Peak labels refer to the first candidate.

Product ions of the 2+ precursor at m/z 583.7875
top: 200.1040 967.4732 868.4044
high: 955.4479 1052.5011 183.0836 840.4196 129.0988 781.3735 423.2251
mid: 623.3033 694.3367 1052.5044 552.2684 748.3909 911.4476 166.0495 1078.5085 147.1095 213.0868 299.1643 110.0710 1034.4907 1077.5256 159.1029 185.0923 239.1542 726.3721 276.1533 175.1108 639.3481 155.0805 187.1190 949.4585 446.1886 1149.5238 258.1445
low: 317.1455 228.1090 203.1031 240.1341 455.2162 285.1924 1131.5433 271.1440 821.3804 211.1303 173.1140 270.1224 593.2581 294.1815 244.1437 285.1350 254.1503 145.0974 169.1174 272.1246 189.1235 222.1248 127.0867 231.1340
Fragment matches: 276.1533 is y2 +EK; 423.2251 is y3 +F; 552.2684 is y4 +E; 623.3033 is y5 +A; 694.3367 is y6 +A; 781.3735 is y7 +S; 868.4044 is y8 +S; 967.4732 is y9 +V; 200.1040 is b2 +AQ; 258.1445 is y2-18; 949.4585 is y9-18; 1077.5256 is y10-18; 1078.5085 is y10-17; 455.2162 is b5-18; 272.1246 is AAE internal; 317.1455 is SSAA internal
Plausible peptides:
* AQVSSAAEFEK (0.99)
Calculated monoisotopic mass: 1165.5615 Da
Error: -0.9 ppm
Intensity explained: 50%
Bonds covered: 8 of 10
Observed mass: 1165.560 Da
Order taken from the database: A1-Q2, E10-K11

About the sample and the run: The peptides result from digestion with trypsin.